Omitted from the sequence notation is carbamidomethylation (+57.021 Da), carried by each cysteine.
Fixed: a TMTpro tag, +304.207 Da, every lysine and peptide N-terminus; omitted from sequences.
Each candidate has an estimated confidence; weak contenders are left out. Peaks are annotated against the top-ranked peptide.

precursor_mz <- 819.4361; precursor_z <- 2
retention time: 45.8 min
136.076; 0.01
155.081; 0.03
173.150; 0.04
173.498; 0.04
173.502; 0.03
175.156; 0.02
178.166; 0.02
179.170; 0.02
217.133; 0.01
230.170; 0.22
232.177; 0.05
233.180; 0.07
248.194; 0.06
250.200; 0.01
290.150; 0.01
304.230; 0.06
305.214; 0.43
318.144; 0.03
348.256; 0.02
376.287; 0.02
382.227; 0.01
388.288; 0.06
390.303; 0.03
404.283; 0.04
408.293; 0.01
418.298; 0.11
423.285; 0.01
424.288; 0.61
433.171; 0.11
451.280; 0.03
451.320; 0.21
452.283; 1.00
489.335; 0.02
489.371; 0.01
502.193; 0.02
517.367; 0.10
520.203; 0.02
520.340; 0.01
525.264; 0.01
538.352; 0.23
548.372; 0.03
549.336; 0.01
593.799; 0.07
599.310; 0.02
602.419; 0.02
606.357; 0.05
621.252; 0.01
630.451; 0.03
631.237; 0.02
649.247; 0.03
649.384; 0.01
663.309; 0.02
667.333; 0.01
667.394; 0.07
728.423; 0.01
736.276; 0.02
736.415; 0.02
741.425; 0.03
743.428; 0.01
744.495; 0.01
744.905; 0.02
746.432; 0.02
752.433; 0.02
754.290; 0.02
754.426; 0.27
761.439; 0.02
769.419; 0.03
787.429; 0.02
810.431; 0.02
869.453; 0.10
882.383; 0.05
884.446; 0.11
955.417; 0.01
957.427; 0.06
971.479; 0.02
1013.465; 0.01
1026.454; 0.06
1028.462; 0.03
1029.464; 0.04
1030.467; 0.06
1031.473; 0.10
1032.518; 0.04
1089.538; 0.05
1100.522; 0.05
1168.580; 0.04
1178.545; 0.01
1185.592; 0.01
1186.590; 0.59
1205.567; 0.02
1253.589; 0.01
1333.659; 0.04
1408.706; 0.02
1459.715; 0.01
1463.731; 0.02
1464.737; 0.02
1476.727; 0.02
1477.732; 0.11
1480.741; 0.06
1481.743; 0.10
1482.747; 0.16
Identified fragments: 451.32 (y1), 538.35 (y2), 667.39 (y3), 754.43 (y4), 869.45 (y5), 1032.52 (y6), 1089.54 (y7), 1186.59 (y8), 593.80 (y8²⁺), 452.28 (b1), 549.34 (b2), 606.36 (b3), 769.42 (b4), 884.45 (b5), 971.48 (b6), 1100.52 (b7), 520.34 (y2-H2O), 649.38 (y3-H2O), 736.42 (y4-H2O), 1168.58 (y8-H2O), 424.29 (a1), 741.43 (a4), 810.43 (precursor-H2O²⁺), 155.08 (internal PG), 318.14 (internal PGY), 433.17 (internal PGYD), 520.20 (internal PGYDS), 649.25 (internal PGYDSE), 136.08 (immonium Y), 305.21 (whole tag)
Potential peptides:
  FPGYDSESK (0.99)
Mods: only the fixed ones; Calculated monoisotopic mass: 1636.8594 Da; Precursor mass error: -1.1 ppm; Matched intensity: 63%; Bonds covered: 8 of 8; Source protein: Large ribosomal subunit protein uL18 (Rpl5, P09895); Residues: 180-188; Protein's organism: Rattus norvegicus; Precursor neutral mass: 1636.858 Da; Order taken from the database: none

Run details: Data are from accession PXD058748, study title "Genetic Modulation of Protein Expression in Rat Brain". Species sampled: Rattus norvegicus. Recorded for this sample: material: whole brain. The peptides come from proteins digested with trypsin. The instrument was Orbitrap Fusion, and the fragmentation method was HCD.